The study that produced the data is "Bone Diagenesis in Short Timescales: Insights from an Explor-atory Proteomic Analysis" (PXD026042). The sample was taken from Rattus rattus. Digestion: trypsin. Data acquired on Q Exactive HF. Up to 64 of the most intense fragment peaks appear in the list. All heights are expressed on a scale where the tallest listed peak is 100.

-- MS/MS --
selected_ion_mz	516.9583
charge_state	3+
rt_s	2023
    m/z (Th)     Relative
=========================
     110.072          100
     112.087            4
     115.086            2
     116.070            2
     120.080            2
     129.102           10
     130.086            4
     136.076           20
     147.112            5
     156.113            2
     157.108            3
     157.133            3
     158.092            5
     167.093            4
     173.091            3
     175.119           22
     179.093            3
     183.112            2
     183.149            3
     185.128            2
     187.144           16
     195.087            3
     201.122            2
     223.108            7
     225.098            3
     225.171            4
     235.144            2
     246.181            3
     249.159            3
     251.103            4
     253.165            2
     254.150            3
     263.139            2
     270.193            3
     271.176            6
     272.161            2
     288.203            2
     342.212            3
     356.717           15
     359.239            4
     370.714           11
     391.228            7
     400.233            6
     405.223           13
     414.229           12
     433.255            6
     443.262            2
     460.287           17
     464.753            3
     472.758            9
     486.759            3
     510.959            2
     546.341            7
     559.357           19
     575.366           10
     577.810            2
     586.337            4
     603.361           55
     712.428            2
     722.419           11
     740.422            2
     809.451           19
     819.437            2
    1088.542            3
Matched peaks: 175.12 (y1 +R) | 288.20 (y2 +I) | 359.24 (y3 +A) | 460.29 (y4 +T) | 559.36 (y5 +V) | 722.42 (y6 +Y) | 809.45 (y7 +S) | 270.19 (b2 +RL) | 433.26 (b3 +Y) | 546.34 (b4 +L) | 603.36 (b5 +G) | 740.42 (b6 +H) | 370.71 (b6^2) | 414.23 (b7^2 +S) | 157.11 (y1-18) | 158.09 (y1-17) | 271.18 (y2-17) | 342.21 (y3-17) | 443.26 (y4-17) | 464.75 (y8-18^2) | 253.17 (b2-17) | 586.34 (b5-17) | 486.76 (b8-18^2) | 575.37 (a5) | 712.43 (a6) | 510.96 (precursor-18^3) | 157.13 (int. AI-28) | 167.09 (int. GH-28) | 173.09 (int. TA) | 183.11 (int. VT-18) | 185.13 (int. AI) | 195.09 (int. GH) | 201.12 (int. VT) | 223.11 (int. SY-28) | 225.10 (int. HS) | 235.14 (int. YV-28) | 251.10 (int. SY) | 254.15 (int. VTA-18) | 263.14 (int. YV) | 272.16 (int. VTA) | 110.07 (immonium H) | 112.09 (immonium R-17) | 136.08 (immonium Y)
Top candidate: RLYLGHSYVTAIR, very strong, 99%
Molecular formula: C71H113N21O18 | Calculated monoisotopic mass: 1547.8572 Da | Precursor mass error: -2.7 ppm | Intensity explained: 78% | Bond coverage: 11 of 12 | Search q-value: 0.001 | Measured neutral mass: 1547.853 Da | Specificity: one end was not made by the enzyme